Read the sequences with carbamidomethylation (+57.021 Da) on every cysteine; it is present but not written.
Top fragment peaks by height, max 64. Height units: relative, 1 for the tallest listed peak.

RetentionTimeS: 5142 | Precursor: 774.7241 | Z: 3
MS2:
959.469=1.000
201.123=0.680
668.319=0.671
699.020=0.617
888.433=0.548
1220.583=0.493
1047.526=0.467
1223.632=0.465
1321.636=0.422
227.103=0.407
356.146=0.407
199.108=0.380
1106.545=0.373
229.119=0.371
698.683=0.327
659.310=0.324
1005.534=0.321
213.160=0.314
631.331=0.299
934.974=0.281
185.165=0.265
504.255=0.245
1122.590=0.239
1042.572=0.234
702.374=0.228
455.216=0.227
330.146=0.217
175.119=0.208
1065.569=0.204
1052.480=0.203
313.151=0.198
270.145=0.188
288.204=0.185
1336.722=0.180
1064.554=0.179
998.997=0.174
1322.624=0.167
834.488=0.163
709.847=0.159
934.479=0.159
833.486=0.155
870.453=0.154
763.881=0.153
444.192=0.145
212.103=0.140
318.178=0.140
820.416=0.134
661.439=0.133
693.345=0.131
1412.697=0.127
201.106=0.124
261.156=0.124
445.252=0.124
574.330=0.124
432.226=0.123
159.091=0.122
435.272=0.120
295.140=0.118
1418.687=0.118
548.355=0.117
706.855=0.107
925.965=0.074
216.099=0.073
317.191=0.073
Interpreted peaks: no assignments
Likeliest peptide: not identified
Precursor neutral mass: 2321.150 Da

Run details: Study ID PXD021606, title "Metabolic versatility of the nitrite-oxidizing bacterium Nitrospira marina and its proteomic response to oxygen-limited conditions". The specimen is from Nitrospira marina Nb-295. The sample: strain: Nb-295; material: cells. Enzymatic digestion was performed using trypsin. The instrument used was Q Exactive.